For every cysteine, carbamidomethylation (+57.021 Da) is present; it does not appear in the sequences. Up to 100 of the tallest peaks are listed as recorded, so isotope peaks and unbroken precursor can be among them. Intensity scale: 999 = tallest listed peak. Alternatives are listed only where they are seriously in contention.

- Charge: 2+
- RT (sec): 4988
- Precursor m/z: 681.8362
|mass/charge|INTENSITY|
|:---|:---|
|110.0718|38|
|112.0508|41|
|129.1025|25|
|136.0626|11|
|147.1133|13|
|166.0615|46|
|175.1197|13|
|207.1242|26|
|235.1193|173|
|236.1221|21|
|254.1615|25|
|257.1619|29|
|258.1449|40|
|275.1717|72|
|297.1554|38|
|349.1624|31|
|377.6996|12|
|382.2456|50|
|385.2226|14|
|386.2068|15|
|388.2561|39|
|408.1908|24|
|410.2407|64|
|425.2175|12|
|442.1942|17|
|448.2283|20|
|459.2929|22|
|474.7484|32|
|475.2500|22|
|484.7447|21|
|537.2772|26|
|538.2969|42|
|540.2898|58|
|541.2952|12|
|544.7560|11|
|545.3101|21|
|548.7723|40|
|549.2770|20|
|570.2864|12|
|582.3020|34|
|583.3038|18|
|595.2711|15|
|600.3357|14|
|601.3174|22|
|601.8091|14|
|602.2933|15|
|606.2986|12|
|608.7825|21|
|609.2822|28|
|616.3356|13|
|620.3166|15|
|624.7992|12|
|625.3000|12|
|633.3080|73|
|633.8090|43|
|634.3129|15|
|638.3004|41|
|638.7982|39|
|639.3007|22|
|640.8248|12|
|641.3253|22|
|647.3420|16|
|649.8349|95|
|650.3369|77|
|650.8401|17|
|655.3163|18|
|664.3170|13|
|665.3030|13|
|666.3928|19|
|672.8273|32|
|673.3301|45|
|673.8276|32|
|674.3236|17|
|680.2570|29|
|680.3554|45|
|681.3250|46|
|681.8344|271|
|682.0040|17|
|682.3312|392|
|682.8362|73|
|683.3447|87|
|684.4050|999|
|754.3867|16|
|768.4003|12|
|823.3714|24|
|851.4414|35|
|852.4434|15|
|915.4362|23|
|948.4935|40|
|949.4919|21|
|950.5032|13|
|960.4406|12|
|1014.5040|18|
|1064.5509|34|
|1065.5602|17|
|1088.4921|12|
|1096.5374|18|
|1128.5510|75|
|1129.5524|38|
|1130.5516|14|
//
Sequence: PHNVM(ox)IDHQQK
How sure: secure
Other candidates: n/a
Theoretical neutral mass: 1361.6510 Da
Precursor error: +5.0 ppm
Matched intensity: 49%
Bonds covered: 10 of 10
Protein: Casein kinase II subunit alpha' (CSNK2A2, P19784)
Precursor neutral mass: 1361.658 Da
Residues whose order the peaks leave open: none
Peak annotations: 110.0718: immonium H, 129.1025: y1-H2O, 147.1133: y1, 207.1242: a2, 235.1193: b2, 236.1221: b2 isotope, 257.1619: y2-H2O, 258.1449: y2-NH3, 275.1717: y2, 349.1624: b3, 385.2226: y3-H2O, 386.2068: y3-NH3, 448.2283: b4, 540.2898: y4, 541.2952: y4 isotope, 544.7560: b9 2+, 595.2711: b5, 608.7825: b10 2+, 609.2822: b10 2+ isotope, 624.7992: y10-NH3 2+, 625.3000: y10-NH3 2+ isotope, 633.3080: y10 2+, 633.8090: y10 2+ isotope, 634.3129: y10 2+ 2nd isotope, 649.8349: precursor-CH4SO 2+, 650.3369: precursor-CH4SO 2+ isotope, 650.8401: precursor-CH4SO 2+ 2nd isotope, 655.3163: y5, 672.8273: precursor-H2O 2+, 673.3301: precursor-H2O 2+ isotope, 673.8276: precursor-H2O 2+ 2nd isotope, 674.3236: precursor-H2O 2+ 3rd isotope, 681.8344: precursor 2+, 682.3312: precursor 2+ isotope, 682.8362: precursor 2+ 2nd isotope, 768.4003: y6, 823.3714: b7, 851.4414: y7-CH4SO, 852.4434: y7-CH4SO isotope, 915.4362: y7, 950.5032: y8-CH4SO, 960.4406: b8, 1014.5040: y8, 1064.5509: y9-CH4SO, 1065.5602: y9-CH4SO isotope, 1088.4921: b9, 1128.5510: y9, 1129.5524: y9 isotope, 1130.5516: y9 2nd isotope

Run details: The sample analysed here came from Homo sapiens. Experimental condition: extract: multidrug inhibitor bead kinase enrichment; method: 2 m monolithic silica-C18 column, Q Exactive. Enzymatic digestion was performed using trypsin. Peptide fragmentation: HCD.